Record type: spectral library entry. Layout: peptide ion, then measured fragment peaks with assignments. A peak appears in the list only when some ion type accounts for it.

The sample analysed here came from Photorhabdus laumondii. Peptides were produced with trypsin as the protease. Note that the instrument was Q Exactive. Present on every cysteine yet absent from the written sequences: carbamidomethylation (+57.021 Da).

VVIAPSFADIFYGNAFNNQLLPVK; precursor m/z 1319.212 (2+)
[
185.093[5] int PS
197.129[11] int PV
199.144[65] b2+
284.197[13] int VIA
312.228[63] b3+
314.150[9] int PSF-H2O
332.161[8] int PSF
343.235[100] y3+
355.272[8] a4+
383.266[24] b4+
403.198[17] int APSF
456.319[24] y4+
518.225[51] int PSFAD
569.404[8] y5+
631.309[17] int PSFADI
697.466[6] y6+
714.426[6] b7+
811.506[8] y7+
900.488[11] b9+
925.550[13] y8+
1013.576[7] b10+
1072.617[19] y9+
1119.560[6] y20-NH3++
1128.081[12] y20++
1128.582[19] y20++ isotope
1143.654[14] y10+
1257.700[14] y11+
1297.687[5] y12-NH3+
1314.719[58] y12+
1460.761[5] y13-NH3+
1477.783[47] y13+
1607.832[5] y14-NH3+
1624.855[61] y14+
1737.937[20] y15+
1852.967[23] y16+
1924.011[20] y17+
2158.108[5] y19+
2238.141[7] y20-NH3+
2255.151[44] y20+
]
Confidence: almost certain